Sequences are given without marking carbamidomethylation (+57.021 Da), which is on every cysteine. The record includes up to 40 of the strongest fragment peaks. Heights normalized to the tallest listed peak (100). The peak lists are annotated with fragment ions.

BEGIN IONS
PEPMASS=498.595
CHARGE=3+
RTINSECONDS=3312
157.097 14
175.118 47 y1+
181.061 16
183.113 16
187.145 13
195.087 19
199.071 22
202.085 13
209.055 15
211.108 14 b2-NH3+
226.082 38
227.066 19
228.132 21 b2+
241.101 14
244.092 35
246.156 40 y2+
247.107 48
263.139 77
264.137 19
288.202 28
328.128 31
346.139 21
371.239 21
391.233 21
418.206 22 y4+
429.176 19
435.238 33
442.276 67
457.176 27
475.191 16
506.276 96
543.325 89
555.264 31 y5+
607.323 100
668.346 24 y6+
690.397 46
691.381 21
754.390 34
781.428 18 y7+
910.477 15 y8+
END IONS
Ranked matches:
* LNEAGVEILHGDAR (secure, 99%)
Molecular formula: C63H104N20O22 | Theoretical neutral mass: 1492.7634 Da | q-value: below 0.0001 | Order not fixed by the main ion series: L1-N2, E3-V6, G11-D12
Apparently also in the isolation window: ENFTAM[Oxidation]LR (2+), giving 244.092 = b2+; 288.202 = y2+; 435.238 = y3+; 506.276 = y4+; 607.323 = y5+; 754.390 = y6+

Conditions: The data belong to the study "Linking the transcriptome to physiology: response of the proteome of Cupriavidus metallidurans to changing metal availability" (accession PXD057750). Material from Cupriavidus metallidurans CH34 was analysed. Ultrasonication, ultracentrifugation into soluble and membrane fractions, SP3 digestion with trypsin/Lys-C, C18 cleanup; 180 min nanoLC gradient, Orbitrap Exploris 480 with FAIMS, label-free. Peptides were produced with trypsin as the protease. The instrument in this experiment was Orbitrap Exploris 480; ions were fragmented by HCD.